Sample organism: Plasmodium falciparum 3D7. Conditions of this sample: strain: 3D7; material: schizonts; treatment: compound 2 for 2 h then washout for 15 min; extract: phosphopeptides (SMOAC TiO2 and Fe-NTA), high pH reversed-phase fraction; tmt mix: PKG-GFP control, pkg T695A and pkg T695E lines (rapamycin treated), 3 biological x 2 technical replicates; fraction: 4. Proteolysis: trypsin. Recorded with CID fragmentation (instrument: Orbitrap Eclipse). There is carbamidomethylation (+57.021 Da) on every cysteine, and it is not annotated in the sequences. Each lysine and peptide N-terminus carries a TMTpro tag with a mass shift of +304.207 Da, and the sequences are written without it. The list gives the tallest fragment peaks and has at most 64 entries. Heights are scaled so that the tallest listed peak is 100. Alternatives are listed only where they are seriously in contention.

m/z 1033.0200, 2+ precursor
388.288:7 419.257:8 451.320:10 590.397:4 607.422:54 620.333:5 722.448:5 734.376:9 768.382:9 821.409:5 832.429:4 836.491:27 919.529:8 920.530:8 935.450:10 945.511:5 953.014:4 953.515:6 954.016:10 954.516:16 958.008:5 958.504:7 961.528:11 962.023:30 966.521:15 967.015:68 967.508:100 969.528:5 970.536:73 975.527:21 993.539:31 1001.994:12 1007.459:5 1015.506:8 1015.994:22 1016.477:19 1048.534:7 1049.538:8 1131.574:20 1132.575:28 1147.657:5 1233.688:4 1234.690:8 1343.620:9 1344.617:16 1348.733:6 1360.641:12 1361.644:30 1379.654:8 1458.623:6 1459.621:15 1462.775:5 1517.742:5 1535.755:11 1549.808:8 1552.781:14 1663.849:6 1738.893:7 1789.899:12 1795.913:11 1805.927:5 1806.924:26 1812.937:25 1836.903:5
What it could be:
- NSNNSNLT(ph)NDRK (0.99)
Mods: phosphorylation on T8; Precursor mass error: +0.4 ppm; Explained intensity: 25%; Bond coverage: 10 of 11; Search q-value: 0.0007
Matched peaks: b1 419.26; y1 451.32; y2-NH3 590.40; y2 607.42; b3 620.33; y3 722.45; b4 734.38; b5 821.41; y4 836.49; y5-H3PO4 919.53; y5-H3PO4 13C 920.53; b6 935.45; b7 1048.53; b7 13C 1049.54; b8-H3PO4 1131.57; b8-H3PO4 13C 1132.58; y8-H3PO4 1233.69; b10-H3PO4 1360.64; b10 1458.62